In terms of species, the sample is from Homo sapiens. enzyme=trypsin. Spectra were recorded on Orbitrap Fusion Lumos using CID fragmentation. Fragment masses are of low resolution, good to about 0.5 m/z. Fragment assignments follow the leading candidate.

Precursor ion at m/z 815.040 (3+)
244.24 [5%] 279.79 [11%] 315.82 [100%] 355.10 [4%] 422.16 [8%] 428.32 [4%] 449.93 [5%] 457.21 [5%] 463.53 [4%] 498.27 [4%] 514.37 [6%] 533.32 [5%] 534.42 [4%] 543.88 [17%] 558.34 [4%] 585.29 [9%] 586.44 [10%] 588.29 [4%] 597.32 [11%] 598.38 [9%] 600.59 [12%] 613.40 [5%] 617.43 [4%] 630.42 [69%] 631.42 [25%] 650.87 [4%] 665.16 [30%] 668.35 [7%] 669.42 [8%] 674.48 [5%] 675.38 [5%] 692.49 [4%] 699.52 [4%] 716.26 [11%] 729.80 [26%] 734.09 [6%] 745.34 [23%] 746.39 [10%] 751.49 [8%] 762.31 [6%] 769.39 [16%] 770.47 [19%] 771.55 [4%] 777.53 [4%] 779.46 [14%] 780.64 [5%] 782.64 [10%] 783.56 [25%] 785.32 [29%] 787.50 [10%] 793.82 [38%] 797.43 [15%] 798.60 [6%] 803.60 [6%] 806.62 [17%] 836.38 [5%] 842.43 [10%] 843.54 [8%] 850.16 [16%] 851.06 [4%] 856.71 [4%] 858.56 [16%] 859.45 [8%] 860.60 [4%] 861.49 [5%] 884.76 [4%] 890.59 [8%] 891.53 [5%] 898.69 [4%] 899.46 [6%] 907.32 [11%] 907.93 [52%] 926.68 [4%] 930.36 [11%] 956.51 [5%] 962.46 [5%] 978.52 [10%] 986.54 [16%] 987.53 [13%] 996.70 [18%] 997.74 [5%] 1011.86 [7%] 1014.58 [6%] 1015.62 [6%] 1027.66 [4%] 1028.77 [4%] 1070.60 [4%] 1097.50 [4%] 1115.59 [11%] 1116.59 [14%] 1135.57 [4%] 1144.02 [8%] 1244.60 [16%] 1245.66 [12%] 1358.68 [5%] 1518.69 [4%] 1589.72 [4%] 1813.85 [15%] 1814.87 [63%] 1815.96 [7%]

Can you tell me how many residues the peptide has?
17 residues.

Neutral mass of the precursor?
2442.098 Da, the result of (m/z minus 1.00728) times 3.

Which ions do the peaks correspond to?
315.82 b3++ | 422.16 y3+ | 428.32 b5++ | 498.27 b2-NH3+ | 543.88 b7++ | 558.34 y8++ | 585.29 y4+ | 600.59 b8++ | 613.40 b3-NH3+ | 630.42 b3+ | 631.42 b3+ 13C | 665.16 b9++ | 699.52 a4+ | 729.80 b10++ | 745.34 y5+ | 746.39 y5+ 13C | 793.82 b11++ | 850.16 b12++ or y13-H2O++ | 858.56 y6+ | 859.45 y6+ 13C | 907.32 y14++ | 926.68 b6+ | 930.36 b13++ | 986.54 y7+ | 1097.50 y8-H2O+ | 1115.59 y8+ | 1244.60 y9+ | 1245.66 y9+ 13C | 1813.85 y14+

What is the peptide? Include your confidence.
(tmt)-REDPQAC(cam)IEEQLC(cam)YSC(cam)R - 99%

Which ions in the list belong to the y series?
y3, y4, y5, y6, y7, y8, y9 and y14.

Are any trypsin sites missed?
1: after R1.

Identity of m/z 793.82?
Peak at m/z 793.82, assigned b11++: the first 11 residues (REDPQACIEEQ), charge 2+.